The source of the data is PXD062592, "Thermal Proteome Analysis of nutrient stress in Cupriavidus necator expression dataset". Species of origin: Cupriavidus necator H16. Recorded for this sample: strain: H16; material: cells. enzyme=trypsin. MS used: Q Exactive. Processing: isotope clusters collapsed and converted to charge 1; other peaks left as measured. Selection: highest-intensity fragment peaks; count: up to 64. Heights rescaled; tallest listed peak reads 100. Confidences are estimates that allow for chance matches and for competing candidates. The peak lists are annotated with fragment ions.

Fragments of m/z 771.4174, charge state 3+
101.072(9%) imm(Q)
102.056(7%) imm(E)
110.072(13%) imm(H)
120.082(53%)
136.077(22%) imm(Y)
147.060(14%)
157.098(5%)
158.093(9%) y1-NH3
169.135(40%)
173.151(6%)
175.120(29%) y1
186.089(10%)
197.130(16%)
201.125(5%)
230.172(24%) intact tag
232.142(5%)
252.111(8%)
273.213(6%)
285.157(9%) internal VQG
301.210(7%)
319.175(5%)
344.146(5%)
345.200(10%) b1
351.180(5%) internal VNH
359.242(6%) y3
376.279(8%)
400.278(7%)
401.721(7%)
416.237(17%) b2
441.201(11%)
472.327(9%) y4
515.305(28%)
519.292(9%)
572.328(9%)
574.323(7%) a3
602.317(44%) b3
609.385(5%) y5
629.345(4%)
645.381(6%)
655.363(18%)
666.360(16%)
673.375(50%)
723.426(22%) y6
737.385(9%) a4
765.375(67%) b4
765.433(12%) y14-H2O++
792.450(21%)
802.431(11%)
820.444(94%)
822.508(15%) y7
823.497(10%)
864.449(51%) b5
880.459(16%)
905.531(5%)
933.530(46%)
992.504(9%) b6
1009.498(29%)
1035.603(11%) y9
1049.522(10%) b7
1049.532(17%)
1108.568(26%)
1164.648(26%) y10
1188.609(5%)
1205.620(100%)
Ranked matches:
1. (+229.16)-DAWYVQGVENVVNHIALR, firm
Mods: a TMT 6/10/11-plex tag on the N-terminus
Molecular formula: C102[13C]4H163N28[15N]O29
Calculated mass: 2311.2276 Da
Error: +1.2 ppm
Intensity explained: 38%
Bonds covered: 15 of 17
From protein: BON domain-containing protein (H16_B1103, Q0K280)
Protein positions: 225-242
Precursor neutral mass: 2311.230 Da
Stretches of unproven order: N10-V11, A16-L17